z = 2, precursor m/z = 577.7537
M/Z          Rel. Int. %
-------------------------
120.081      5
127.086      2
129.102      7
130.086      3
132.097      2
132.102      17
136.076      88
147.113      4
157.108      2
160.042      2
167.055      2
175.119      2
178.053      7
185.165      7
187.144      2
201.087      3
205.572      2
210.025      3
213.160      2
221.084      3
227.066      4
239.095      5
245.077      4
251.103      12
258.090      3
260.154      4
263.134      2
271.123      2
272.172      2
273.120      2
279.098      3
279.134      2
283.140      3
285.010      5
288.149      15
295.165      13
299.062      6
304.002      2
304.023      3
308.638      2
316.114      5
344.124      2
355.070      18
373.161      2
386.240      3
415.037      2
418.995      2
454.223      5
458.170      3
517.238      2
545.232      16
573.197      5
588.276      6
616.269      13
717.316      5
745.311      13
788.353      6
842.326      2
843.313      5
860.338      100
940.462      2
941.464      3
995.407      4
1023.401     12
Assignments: 132.102: y1; 295.165: y2; 288.149: b2; 545.232: b4; 273.120: b4^2; 616.269: b5; 308.638: b5^2; 745.311: b6; 373.161: b6^2; 860.338: b7; 1023.401: b8; 271.123: b2-17; 842.326: b7-18; 843.313: b7-17; 260.154: a2; 517.238: a4; 588.276: a5; 717.316: a6; 995.407: a8; 201.087: int. AE; 227.066: int. ED-18; 245.077: int. ED; 251.103: int. DY-28; 258.090: int. PC(cam); 279.098: int. DY; 316.114: int. AED; 458.170: int. PC(cam)AE; 573.197: int. PC(cam)AED; 136.076: Imm-Y
Possible sequences:
#1 RMPC(cam)AEDYL, probability 99%
PTMs: carbamidomethylation on C4
Calculated mass: 1153.4896 Da
Error: +2.8 ppm
Bonds covered: 6 of 8
Protein match: Albumin (ALB, P02768)
Protein's organism: Homo sapiens
Measured neutral mass: 1153.493 Da
Stretches of unproven order: R1-M2, P3-C4

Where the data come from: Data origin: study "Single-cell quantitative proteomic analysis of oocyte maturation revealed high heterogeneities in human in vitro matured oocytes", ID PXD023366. The biological source of the sample is Homo sapiens. Recorded for this sample: material: oocyte (single cell); time: germinal vesicle stage; treatment: none (immature). enzyme=trypsin. Mass spectrometer: Q Exactive HF. Fragmentation method: HCD.